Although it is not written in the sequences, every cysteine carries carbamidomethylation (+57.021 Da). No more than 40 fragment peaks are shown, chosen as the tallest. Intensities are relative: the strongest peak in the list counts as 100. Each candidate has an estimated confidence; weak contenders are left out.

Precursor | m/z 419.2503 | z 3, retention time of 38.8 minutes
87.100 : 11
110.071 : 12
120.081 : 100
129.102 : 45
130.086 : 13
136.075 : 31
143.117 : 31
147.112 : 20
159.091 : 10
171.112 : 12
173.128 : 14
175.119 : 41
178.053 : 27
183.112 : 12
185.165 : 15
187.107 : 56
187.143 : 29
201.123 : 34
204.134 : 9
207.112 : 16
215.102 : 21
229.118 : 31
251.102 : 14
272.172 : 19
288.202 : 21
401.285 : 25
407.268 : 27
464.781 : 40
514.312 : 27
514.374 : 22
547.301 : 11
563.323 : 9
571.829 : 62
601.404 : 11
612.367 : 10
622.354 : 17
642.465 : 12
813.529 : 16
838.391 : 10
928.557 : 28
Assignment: IDVDGNKLILR
Reliability: almost certain
Precursor mass error: -0.4 ppm | Matched intensity: 48% | Order not shown by the fragments: G5-N6
Interpreted peaks:
- 175.119: y1
- 187.107: internal DV-CO
- 201.123: a2
- 215.102: internal DV
- 229.118: b2
- 288.202: y2
- 401.285: y3
- 407.268: y7++
- 464.781: y8++
- 514.312: y9++
- 514.374: y4
- 571.829: y10++
- 642.465: y5
- 813.529: y7
- 928.557: y8

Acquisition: Cleaved with trypsin.